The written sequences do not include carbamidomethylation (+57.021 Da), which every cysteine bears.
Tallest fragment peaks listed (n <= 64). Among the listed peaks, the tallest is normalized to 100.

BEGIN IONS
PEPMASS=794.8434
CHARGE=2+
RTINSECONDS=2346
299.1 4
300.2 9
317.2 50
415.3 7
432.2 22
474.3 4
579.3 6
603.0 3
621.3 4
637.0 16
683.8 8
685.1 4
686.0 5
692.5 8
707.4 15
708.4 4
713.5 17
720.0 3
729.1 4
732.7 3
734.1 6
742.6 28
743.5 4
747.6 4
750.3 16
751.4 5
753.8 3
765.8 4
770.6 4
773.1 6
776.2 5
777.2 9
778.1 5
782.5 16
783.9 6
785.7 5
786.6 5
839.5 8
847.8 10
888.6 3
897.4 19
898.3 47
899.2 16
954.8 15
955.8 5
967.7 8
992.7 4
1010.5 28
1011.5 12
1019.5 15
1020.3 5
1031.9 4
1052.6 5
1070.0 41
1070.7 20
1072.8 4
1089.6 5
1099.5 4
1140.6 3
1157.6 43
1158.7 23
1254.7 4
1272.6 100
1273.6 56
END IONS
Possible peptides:
* HSHQMEFLFDPNS | 99%
Modifications: none
Formula: C70H97N19O22S
Theoretical neutral mass: 1587.6776 Da
Error: -3.4 ppm
Intensity explained: 56%
Cleavages seen: 8 of 12
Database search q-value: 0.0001
Protein: LIM zinc-binding domain-containing protein (Tb06.28P18.570, Q585P1)
Protein's organism: Trypanosoma brucei
Observed mass: 1587.672 Da
Stretches of unproven order: H1-Q4, P11-N12
Annotated peaks:
y3-H2O	299.1
y3-NH3	300.2
y3	317.2
y4-NH3	415.3
y4	432.2
y5	579.3
b5	621.3
b10 2+	637.0
y6	692.5
b12 2+	742.6
b6	750.3
b6 M+1	751.4
y7	839.5
b7	897.4
b8	1010.5
b8 M+1	1011.5
y9	1099.5
b9-NH3	1140.6
b9	1157.6
b9 M+1	1158.7
b10	1272.6
b10 M+1	1273.6

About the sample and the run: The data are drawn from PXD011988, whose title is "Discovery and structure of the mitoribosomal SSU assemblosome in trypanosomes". The sample analysed here came from Trypanosoma brucei brucei TREU927. Recorded for this sample: strain: TREU927; material: affinity-purified mitoribosomal small subunit assembly intermediate. Protease for the digest: trypsin. Instrument of acquisition: LTQ Orbitrap Elite. The fragment scans are low resolution (about ±0.5 m/z).